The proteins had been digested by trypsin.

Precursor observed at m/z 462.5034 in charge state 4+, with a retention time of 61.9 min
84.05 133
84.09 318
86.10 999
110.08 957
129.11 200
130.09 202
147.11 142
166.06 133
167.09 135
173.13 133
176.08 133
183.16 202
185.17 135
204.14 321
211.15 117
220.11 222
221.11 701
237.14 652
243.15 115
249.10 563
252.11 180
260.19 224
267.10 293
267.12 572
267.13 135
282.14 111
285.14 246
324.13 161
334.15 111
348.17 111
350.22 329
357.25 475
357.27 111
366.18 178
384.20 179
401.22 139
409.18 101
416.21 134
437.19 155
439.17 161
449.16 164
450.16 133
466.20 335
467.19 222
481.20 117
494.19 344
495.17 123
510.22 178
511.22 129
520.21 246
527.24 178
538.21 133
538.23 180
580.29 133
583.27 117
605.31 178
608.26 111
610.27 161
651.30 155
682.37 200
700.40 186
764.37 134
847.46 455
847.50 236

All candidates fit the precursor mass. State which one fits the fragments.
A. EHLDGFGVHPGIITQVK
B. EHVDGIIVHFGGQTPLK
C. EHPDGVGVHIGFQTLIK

Pick B, EHVDGIIVHFGGQTPLK. Totals of matched b and y ions: 2 for A, 11 for B and 3 for C.

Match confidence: 99%
Explained peaks: b2-H2O (249.10); y3 (357.25); y8 (847.46); int(IVH) (350.22); b2 (267.10); b5-H2O (520.21); y2 (260.19); y7-H2O (682.37); y7 (700.40); b5 (538.23); int(VHF) (384.20); b3 (366.18); b6 (651.30); y1 (147.11); b7 (764.37); b4 (481.20); b3-H2O (348.17); int(HVDG) (409.18)